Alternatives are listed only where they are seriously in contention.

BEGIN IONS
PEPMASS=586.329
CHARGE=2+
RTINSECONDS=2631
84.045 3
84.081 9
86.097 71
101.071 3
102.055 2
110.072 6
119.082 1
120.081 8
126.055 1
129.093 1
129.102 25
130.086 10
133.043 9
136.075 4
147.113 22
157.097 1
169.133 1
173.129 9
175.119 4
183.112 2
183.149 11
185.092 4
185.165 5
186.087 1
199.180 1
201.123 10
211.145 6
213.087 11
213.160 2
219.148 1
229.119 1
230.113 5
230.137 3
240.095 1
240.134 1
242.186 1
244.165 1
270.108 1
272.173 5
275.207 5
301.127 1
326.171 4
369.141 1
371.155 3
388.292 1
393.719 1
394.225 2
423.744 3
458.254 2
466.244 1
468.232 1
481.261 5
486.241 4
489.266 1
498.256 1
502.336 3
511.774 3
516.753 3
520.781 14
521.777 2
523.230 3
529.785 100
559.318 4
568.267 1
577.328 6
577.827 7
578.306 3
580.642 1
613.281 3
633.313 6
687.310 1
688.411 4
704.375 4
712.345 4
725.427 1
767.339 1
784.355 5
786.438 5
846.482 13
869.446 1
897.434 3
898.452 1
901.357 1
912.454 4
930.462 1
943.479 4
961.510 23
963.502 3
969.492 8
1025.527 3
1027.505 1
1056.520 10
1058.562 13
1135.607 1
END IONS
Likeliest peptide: LPDGTWNLKK
Conf.: 99%
Mods: none; Formula: C54H86N14O15; Calculated monoisotopic mass: 1170.6397 Da; Intensity explained: 67%; From protein: Dual specificity tyrosine-phosphorylation-regulated kinase 1A (DYRK1A, Q13627); Taxon: Homo sapiens; Observed mass: 1170.643 Da
Fragment assignments:
84.081 imm K-NH3
86.097 imm L/I
129.102 y1-H2O
130.086 y1-NH3
147.113 y1
183.149 a2
185.092 int. PD-CO
211.145 b2
213.087 int. PD
242.186 int. LK
270.108 int. PDG
275.207 y2
301.127 int. WN
326.171 b3
371.155 int. PDGT
388.292 y3
423.744 y7++
481.261 y8++
502.336 y4
520.781 y9-H2O++
529.785 y9++
577.328 p-H2O++
577.827 p-H2O++ isotope
688.411 y5
767.339 b7-NH3
784.355 b7
846.482 y7
869.446 a8
897.434 b8
961.510 y8
1025.527 b9
1058.562 y9

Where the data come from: The sample was prepared from Homo sapiens. The sample: strain: U2OS; treatment: untreated; time: 0 h; extract: His10-SUMO-2 conjugate purification (denaturing). The protein sample was treated with trypsin for digestion. The data were collected using HCD fragmentation.